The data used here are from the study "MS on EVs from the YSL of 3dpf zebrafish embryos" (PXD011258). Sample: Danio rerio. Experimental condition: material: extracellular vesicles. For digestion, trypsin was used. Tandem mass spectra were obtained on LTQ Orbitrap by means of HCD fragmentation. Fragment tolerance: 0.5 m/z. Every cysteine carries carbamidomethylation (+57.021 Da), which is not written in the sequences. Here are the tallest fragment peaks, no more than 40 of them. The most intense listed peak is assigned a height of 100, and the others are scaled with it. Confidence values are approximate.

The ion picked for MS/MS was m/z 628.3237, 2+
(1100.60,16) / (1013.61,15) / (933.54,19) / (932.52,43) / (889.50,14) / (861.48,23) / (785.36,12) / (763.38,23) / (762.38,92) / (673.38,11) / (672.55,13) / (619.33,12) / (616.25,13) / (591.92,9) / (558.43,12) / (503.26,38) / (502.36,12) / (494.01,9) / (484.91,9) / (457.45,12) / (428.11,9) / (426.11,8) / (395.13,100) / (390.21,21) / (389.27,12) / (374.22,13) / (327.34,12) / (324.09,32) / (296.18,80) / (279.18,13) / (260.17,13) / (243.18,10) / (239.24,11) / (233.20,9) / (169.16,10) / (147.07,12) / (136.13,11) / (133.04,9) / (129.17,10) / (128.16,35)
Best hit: CYAVPYIEIK
Assignment confidence: 99%
Other contenders: none in contention
Molecular formula: C59H90N12O16S
Monoisotopic mass: 1254.6318 Da
Error: +0.8 ppm
Intensity explained: 60%
Observed mass: 1254.633 Da
Termini: one end was not made by the enzyme
Residues the ladder does not order: C1-Y2, P5-Y6
What each peak is:
b(3)	395.13
y(6)	762.38
a(2)	296.18
y(8)	932.52
b(2)	324.09
y(7)	861.48
y(6) iso1	763.38
y(8) iso1	933.54
y(2)	260.17
parent-H2O^2+	619.33
y(4)	502.36
y(1)	147.07
y(3)	389.27
imm(Y)	136.13
y(2)-NH3	243.18
a(1)	133.04